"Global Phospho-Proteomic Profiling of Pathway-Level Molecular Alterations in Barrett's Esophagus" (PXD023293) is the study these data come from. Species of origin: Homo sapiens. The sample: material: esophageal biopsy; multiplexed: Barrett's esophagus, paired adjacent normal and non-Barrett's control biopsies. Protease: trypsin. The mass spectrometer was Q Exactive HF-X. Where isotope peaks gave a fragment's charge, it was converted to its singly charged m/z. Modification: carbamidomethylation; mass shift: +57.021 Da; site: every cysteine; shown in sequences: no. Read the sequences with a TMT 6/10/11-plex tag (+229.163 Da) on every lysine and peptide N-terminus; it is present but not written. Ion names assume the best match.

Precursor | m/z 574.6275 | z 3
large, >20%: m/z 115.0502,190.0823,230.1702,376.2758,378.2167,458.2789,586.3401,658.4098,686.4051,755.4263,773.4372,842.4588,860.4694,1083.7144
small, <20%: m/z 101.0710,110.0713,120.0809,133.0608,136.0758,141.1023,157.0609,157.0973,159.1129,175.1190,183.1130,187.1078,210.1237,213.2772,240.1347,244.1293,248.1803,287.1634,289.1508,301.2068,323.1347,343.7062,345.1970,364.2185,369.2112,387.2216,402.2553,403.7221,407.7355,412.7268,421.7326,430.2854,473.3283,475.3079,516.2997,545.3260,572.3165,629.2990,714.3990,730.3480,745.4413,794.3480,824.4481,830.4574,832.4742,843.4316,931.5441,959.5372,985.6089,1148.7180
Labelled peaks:
* 175.1190 = y_1 +R
* 794.3480 = y_6
* 345.1970 = b_1 +D
* 458.2789 = b_2 +I
* 586.3401 = b_3 +Q
* 714.3990 = b_4 +Q
* 629.2990 = y_5-64
* 730.3480 = y_6-64
* 843.4316 = y_7-64
* 430.2854 = a_2
* 686.4051 = a_4
* 101.0710 = immonium Q
* 230.1702 = intact tag
Potential peptides: {"DIQQTLTQNM(+15.99)ER": 0.90}
PTMs: oxidation on M10; Precursor error: -0.6 ppm; Backbone bonds with an ion: 6 of 11; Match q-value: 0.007; Protein's organism: Homo sapiens; Precursor neutral mass: 1720.861 Da; Stretches of unproven order: T5-L6, T7-E11